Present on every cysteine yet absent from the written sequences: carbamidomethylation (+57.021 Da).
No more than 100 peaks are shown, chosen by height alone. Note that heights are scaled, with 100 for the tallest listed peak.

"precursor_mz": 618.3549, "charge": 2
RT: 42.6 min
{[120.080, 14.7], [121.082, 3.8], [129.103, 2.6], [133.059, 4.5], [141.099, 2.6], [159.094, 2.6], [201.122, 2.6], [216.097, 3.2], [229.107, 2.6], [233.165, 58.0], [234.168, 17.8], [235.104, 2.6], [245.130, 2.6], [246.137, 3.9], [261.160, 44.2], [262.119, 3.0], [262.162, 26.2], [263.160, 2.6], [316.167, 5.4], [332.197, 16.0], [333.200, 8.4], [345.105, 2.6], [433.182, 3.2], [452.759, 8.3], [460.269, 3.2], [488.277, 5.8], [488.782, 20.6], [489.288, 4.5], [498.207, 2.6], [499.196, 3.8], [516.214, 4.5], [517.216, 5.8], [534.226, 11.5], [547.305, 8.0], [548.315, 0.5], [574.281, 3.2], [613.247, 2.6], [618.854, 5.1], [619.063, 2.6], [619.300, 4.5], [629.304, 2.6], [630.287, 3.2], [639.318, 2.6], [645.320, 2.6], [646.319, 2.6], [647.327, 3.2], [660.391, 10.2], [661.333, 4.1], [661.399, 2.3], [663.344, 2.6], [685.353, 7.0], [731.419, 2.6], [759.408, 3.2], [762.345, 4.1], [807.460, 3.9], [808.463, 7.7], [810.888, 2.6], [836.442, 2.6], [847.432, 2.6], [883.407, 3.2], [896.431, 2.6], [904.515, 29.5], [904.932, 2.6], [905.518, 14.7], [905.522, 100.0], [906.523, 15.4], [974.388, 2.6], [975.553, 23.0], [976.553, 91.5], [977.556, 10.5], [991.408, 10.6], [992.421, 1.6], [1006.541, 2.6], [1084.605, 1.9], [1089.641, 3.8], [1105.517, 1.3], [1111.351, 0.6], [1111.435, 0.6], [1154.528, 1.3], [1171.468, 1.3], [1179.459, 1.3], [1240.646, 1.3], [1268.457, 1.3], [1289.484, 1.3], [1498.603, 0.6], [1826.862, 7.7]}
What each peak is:
| m/z | ion |
|---|---|
| 460.269 | y4 |
| 547.305 | y5 |
| 660.391 | y6 |
| 807.460 | y7 |
| 904.515 | y8 |
| 452.759 | y8^2 |
| 975.553 | y9 |
| 488.277 | y9^2 |
| 261.160 | b2 |
| 332.197 | b3 |
| 129.103 | y1-18 |
| 201.122 | y2-17 |
| 233.165 | a2 |
| 316.167 | internal APF |
| 120.080 | F immonium |
| 121.082 | F immonium M+1 |
| 234.168 | a2 M+1 |
| 661.399 | y6 M+1 |
| 905.518 | y8 M+1 |
| 906.523 | y8 M+2 |
Putative peptide: FIAPFLSELAK
Confidence: 0.99
Other contenders: -
Bond coverage: 6 of 10; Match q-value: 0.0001; Source protein: Thioredoxin (CEY00_Acc01039, A0A2R6S2N8); Protein's organism: Actinidia chinensis

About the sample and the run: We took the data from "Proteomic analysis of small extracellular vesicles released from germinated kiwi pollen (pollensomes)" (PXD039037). The sample is from Actinidia chinensis. Experimental condition: material: extracellular vesicles from pollen; treatment: germinated pollen; medium: germination medium (10% sucrose, boric acid, calcium nitrate). The protease used was trypsin. MS used: TripleTOF 6600.